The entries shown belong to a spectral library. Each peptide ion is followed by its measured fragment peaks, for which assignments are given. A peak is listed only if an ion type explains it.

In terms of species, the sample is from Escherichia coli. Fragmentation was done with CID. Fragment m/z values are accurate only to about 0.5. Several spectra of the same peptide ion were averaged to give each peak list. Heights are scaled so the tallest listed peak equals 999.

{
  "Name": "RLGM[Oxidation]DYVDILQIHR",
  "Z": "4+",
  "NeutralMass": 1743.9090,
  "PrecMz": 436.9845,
  "mz_array": [376.90, 390.30, 448.00, 474.10, 497.40, 553.40, 579.00, 589.20, 590.10, 636.60, 666.50, 752.30, 753.40],
  "intensity_array": [112, 53, 543, 31, 999, 28, 59, 135, 48, 106, 20, 75, 24],
  "ion": ["b6++", "y6++", "y7++", "b4", "y8++", "y4", "y9++", "b5", "b5 isotope", "y10++", "y5", "b6", "b6 isotope"]
}
Certainty: very high

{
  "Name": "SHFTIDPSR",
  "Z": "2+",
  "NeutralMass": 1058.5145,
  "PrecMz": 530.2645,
  "mz_array": [225.10, 341.20, 354.30, 359.20, 360.30, 372.20, 373.20, 473.10, 474.20, 486.90, 521.50, 568.10, 569.40, 586.20, 587.40, 683.20, 688.20, 701.20, 702.20, 817.40, 835.30],
  "intensity_array": [465, 39, 57, 999, 111, 330, 69, 91, 181, 46, 452, 85, 52, 52, 129, 97, 398, 587, 211, 44, 846],
  "ion": ["b2", "y3-H2O", "b3-H2O", "y3", "y3 isotope", "b3", "b3 isotope", "b4", "y4", "y8++", "precursor-H2O++", "b5-H2O", "y5-H2O", "b5", "y5", "b6-H2O", "y6", "b6", "b6 isotope", "y7-H2O", "y7"]
}
Certainty: very high